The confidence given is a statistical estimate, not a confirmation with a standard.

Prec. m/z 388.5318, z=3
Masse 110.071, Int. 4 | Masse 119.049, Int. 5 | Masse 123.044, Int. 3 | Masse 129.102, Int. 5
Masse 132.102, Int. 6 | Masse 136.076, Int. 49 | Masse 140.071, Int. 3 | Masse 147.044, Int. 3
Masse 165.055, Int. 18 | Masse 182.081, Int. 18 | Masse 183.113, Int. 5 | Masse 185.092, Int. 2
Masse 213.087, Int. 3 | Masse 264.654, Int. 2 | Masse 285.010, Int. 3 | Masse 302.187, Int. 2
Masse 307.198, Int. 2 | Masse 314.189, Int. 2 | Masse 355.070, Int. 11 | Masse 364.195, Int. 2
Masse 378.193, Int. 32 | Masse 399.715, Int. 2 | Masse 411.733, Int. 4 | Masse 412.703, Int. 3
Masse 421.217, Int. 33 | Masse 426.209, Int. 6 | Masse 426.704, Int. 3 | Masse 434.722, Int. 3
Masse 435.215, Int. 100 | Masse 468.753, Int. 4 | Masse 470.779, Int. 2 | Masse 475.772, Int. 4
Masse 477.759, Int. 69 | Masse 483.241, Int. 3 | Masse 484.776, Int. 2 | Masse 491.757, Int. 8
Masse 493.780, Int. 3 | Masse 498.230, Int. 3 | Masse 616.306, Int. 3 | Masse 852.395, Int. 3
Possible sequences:
1. DPERTRQVY (0.99)
Modifications: none
Elemental formula: C49H78N16O17
Error: +0.4 ppm
Source protein: Crooked neck-like protein 1 (CRNKL1, Q9BZJ0)
Measured neutral mass: 1162.574 Da
Identified fragments: 136.076 imm(Y); 378.193 b6++; 182.081 y1; 491.757 b8++; 411.733 y6++; 498.230 b4; 483.241 b8-NH3++; 213.087 b2; 185.092 a2

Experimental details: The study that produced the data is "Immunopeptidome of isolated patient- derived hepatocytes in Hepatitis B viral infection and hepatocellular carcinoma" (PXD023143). This sample is of Homo sapiens origin. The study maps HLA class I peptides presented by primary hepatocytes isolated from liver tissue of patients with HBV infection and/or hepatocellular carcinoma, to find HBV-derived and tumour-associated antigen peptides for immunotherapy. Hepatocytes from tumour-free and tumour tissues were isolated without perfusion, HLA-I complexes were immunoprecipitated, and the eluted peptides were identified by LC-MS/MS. Conditions of this sample: extract: HLA-I bound peptides (immunoprecipitation). Which protease was used? None; the peptides were measured undigested. The measurements used Orbitrap Fusion Lumos as the mass spectrometer and HCD for fragmentation.